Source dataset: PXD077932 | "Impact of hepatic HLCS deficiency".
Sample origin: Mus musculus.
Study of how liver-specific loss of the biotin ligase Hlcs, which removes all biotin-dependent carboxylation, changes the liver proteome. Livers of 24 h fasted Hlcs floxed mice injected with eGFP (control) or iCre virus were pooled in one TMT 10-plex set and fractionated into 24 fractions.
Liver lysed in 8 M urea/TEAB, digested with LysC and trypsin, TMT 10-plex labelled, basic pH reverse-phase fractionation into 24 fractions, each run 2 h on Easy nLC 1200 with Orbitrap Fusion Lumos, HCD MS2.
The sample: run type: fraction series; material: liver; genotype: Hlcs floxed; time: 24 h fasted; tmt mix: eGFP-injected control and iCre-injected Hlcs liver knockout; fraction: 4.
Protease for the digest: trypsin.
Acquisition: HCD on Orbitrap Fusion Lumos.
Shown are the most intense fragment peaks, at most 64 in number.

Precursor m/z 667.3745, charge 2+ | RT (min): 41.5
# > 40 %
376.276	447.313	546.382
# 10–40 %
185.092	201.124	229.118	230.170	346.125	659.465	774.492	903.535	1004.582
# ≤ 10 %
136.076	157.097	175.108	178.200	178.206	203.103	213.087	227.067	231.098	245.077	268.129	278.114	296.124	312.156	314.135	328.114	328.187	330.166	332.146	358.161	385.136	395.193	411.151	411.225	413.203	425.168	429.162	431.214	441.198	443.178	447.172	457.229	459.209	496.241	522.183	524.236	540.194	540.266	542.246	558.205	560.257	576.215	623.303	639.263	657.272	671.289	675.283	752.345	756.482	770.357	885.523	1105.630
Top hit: VETTEDLVAK(tmt) (99%)
Chemical formula: C55[13C]4H101N12[15N]O21; Calculated monoisotopic mass: 1332.7340 Da; Precursor mass error: +0.4 ppm; From protein: Electron transfer flavoprotein subunit beta (Etfb, Q9DCW4); Position in protein: 239-248; Organism: Mus musculus; Neutral mass: 1332.734 Da; Residues the ladder does not order: V1-E2
What each peak is: [(447.313, "y2"), (546.382, "y3"), (376.276, "y1"), (774.492, "y5"), (659.465, "y4"), (229.118, "b2"), (201.124, "a2"), (903.535, "y6"), (230.170, "tag ion"), (1004.582, "y7"), (346.125, "internal-TED"), (185.092, "internal-TT-H2O"), (1105.630, "y8"), (203.103, "internal-TT"), (447.172, "internal-TTED"), (231.098, "internal-ET"), (314.135, "internal-ETT-H2O"), (330.166, "b3"), (312.156, "b3-H2O"), (213.087, "internal-ET-H2O"), (413.203, "b4-H2O"), (885.523, "y6-H2O"), (175.108, "internal-TT-CO"), (245.077, "internal-ED"), (542.246, "b5-H2O"), (358.161, "internal-EDL"), (328.187, "internal-DLV"), (431.214, "b4"), (459.209, "internal-TEDL"), (560.257, "b5"), (332.146, "internal-ETT"), (657.272, "b6-H2O"), (328.114, "internal-TED-H2O"), (756.482, "y5-H2O"), (675.283, "b6"), (227.067, "internal-ED-H2O"), (457.229, "internal-EDLV"), (770.357, "b7-H2O")]